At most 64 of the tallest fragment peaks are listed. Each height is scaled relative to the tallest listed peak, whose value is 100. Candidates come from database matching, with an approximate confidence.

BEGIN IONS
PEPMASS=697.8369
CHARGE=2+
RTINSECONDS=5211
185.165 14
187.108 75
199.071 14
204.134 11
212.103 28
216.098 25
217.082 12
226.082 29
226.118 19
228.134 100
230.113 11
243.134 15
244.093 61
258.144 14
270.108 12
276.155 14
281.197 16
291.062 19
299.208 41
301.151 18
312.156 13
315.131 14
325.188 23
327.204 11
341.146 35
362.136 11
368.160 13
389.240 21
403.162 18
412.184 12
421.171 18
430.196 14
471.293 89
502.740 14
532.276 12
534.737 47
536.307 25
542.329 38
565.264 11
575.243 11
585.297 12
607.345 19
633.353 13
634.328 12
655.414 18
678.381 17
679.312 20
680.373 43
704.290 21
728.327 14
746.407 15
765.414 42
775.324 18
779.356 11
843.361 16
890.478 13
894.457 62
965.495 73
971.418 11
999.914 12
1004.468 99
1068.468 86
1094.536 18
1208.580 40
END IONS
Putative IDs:
#1 GLGVPQDYAEAM[Oxidation]K	fairly high
Modifications: oxidation on M12
Theoretical neutral mass: 1393.6548 Da
Intensity explained: 27%
Cleavages seen: 6 of 12
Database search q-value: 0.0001
Protein match: Sel1 repeat family protein (CT0958, Q8KDT6)
Organism: Chlorobaculum tepidum
Precursor neutral mass: 1393.659 Da
Order not shown by the fragments: G1-G3, A9-K13
Interpreted peaks: 228.134 -> b3; 299.208 -> a4; 327.204 -> b4; 502.740 -> y9-CH4SO++; 534.737 -> y9++; 565.264 -> y5; 728.327 -> y6; 779.356 -> y7-CH4SO; 843.361 -> y7; 971.418 -> y8; 1004.468 -> y9-CH4SO; 1068.468 -> y9
Another precursor seems to contribute: SVNEAESAAFLEK, charge 2, m/z 697.84; its peaks: 187.108 -> b2; 276.155 -> y2; 301.151 -> b3; 389.240 -> y3; 430.196 -> b4; 536.307 -> y4; 607.345 -> y5; 678.381 -> y6; 765.414 -> y7; 894.457 -> y8; 965.495 -> y9; 1094.536 -> y10; 1208.580 -> y11

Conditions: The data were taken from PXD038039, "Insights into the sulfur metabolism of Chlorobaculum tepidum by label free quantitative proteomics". Taxon: Chlorobaculum tepidum TLS. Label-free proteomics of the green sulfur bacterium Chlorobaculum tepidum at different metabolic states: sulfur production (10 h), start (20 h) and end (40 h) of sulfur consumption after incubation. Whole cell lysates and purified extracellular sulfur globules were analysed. Recorded for this sample: material: whole cell lysate; time: 20 hours post incubation. Digestion of the proteins employed trypsin. The method of fragmentation was HCD.